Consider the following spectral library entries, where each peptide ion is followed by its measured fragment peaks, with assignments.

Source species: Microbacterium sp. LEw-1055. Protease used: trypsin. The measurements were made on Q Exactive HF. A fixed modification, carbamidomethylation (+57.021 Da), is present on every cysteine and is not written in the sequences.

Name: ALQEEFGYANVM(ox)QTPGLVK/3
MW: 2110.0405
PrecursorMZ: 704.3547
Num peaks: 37
147.113 39 y1
155.082 25 int. PG
157.134 90 a2
166.087 26
185.092 10
185.129 42 b2
186.088 25 int. AN
193.098 23 int. GY-28
195.077 10
212.102 7
221.092 9 int. GY
240.098 11 int. QE-18
241.081 28
242.149 8 int. LQ
246.181 47 y2
258.108 33 int. QE
268.165 38 int. PGL
276.101 11 int. M(ox)Q
313.186 9 b3
339.238 11
367.234 11 int. PGLV
368.163 8 int. FGY
369.140 10 int. QEE-18
387.153 10 int. QEE
388.153 11
423.703 7
460.224 7
513.339 100 y5
574.216 8
614.383 26 y6
724.450 7
725.421 14 y7-17
742.445 24 y7
825.478 25 y8-64
826.491 7
889.480 21 y8
938.424 8 b8
Probability: 0.99

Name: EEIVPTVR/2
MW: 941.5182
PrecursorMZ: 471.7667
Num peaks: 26
69.071 2
70.066 16 imm P
72.081 56 imm V
84.045 12 imm E-18
86.097 100 imm L/I
102.055 8 a1
167.082 3
175.119 24 y1
181.097 3 int. PT-18
185.164 26 int. IV-28
195.077 3
199.108 2 int. PT
213.088 10
213.160 9 int. IV
231.098 17 a2
241.082 14 b2-18
259.093 28 b2
326.171 10
354.166 9 b3-18
375.234 3 y3
428.262 3
454.280 2 y4-18
455.265 9 y4-17
571.355 11 y5
684.443 13 y6
731.405 12
Probability: 0.99

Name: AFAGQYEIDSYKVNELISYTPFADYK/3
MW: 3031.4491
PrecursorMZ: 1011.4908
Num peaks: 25
217.134 8 int. PF-28
219.113 100 b2
223.109 8
245.129 16 int. PF
257.125 46 int. AGQ
290.149 17 b3
292.166 9 y2-18
293.114 17 int. YE
304.130 13
310.176 55 y2
316.163 11 int. PFA
357.174 9 int. NEL
425.200 25 y3
431.194 63 int. PFAD
496.238 15 y4
532.241 15
594.257 9 int. PFADY
740.364 96 y6
767.339 12 b7
841.403 27 y7
1004.487 10 y8
1091.505 75 y9
1204.585 15 y10
1317.669 10 y11
1560.763 11 y13
Probability: 0.99